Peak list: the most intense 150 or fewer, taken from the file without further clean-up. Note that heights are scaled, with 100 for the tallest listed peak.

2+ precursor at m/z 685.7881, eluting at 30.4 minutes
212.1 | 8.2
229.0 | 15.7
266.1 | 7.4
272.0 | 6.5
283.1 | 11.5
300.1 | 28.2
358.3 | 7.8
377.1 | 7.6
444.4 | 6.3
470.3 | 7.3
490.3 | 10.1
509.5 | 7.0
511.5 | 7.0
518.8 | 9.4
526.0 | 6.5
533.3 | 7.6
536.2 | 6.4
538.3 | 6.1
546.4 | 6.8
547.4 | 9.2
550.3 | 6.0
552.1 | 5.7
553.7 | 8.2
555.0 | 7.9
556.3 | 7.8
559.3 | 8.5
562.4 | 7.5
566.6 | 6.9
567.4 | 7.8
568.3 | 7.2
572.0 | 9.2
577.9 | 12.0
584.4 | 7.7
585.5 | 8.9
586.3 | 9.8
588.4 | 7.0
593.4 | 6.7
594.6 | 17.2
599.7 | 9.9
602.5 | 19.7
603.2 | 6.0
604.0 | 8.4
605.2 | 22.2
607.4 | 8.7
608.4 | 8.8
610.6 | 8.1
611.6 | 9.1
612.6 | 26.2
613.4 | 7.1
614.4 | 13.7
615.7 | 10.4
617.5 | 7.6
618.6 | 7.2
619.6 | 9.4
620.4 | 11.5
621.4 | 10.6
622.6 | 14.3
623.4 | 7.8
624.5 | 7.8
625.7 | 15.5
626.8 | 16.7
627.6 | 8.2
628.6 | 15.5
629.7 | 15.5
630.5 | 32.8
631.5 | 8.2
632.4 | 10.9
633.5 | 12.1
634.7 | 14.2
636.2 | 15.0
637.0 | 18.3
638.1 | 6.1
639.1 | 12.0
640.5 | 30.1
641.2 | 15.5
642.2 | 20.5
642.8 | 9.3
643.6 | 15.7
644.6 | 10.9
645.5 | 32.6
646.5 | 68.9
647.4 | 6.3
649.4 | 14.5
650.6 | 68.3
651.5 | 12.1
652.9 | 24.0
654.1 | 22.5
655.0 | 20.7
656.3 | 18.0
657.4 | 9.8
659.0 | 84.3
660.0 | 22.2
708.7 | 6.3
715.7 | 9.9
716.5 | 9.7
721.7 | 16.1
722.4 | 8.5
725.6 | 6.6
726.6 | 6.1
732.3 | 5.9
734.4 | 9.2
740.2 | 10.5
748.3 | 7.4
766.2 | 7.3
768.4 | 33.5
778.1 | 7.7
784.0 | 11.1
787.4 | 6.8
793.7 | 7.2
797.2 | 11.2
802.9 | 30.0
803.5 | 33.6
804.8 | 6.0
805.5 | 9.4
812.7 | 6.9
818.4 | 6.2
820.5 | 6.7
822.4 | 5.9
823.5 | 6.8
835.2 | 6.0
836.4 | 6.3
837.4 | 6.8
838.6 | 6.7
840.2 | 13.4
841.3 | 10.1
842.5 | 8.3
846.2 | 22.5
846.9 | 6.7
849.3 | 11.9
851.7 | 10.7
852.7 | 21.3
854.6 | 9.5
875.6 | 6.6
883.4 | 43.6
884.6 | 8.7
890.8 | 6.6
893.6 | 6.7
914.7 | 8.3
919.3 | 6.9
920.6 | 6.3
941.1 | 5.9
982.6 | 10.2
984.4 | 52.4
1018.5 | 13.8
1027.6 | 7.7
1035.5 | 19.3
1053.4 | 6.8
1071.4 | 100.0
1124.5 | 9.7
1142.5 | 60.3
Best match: NNASTDYDLS[Formyl]DK [fairly confident, 85%]; else none of these [doubtful, 15%]
Molecular formula: C55H83N15O26
Mass error: -1.3 ppm
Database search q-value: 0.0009
Precursor neutral mass: 1369.562 Da
Order taken from the database: S10-K12
Fragment ions:
* 1071.4 = y9
* 1142.5 = y10
* 984.4 = y8
* 883.4 = y7
* 768.4 = y6
* 300.1 = b3
* 605.2 = y5
* 229.0 = b2
* 283.1 = b3-17
* 490.3 = y4
* 884.6 = y7 M+1
* 212.1 = b2-17
* 377.1 = y3
* 748.3 = b7-18
* 766.2 = b7
* 1053.4 = y9-18
* 603.2 = b6

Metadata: The study covers Mus musculus and Rattus norvegicus. Conditions of this sample: material: brain membrane fraction; treatment: affinity purification with anti-GBRG2; method: Orbitrap Elite, CID top10. The proteins underwent trypsin digestion. Fragment m/z values are accurate only to about 0.5.